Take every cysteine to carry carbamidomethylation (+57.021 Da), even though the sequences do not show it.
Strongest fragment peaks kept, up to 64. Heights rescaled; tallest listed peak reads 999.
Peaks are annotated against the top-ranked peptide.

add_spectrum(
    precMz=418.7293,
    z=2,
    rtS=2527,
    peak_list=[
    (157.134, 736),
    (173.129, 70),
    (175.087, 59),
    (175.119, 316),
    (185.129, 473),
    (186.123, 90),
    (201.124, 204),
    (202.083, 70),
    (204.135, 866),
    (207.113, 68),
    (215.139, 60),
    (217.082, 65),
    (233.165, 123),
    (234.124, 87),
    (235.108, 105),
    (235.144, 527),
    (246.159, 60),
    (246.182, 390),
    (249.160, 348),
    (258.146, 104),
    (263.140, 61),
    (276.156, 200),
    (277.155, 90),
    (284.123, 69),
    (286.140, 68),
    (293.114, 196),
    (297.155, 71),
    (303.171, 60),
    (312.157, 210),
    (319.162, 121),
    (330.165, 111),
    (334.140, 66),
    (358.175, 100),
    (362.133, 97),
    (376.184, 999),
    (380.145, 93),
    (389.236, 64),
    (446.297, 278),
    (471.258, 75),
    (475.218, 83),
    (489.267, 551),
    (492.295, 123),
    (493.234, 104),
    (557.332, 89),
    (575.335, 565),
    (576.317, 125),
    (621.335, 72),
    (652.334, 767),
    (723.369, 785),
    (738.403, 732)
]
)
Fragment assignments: 204.135 (y2), 319.162 (y3), 376.184 (y4), 489.267 (y5), 652.334 (y6), 723.369 (y7), 185.129 (b2), 186.123 (y2-H2O), 358.175 (y4-H2O), 471.258 (y5-H2O), 157.134 (a2), 207.113 (internal-AY-CO), 235.108 (internal-AY), 249.160 (internal-YI-CO), 277.155 (internal-YI), 286.140 (internal-IGD)
Call: IAYIGDGK
Chance of being right: 99%
Modified residues: none; Molecular formula: C38H61N9O12; Precursor mass error: +0.1 ppm; Matched intensity: 53%; Bonds covered: 6 of 7; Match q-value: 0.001; Protein: ABC transporter (THAPSDRAFT_22526, B8C1N1); Protein positions: 963-970; Measured neutral mass: 835.444 Da; Order taken from the database: G7-K8

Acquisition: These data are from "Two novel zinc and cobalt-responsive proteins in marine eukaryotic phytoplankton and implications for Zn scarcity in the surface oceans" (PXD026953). Proteolysis was carried out with trypsin. Tandem mass spectra were obtained on Q Exactive.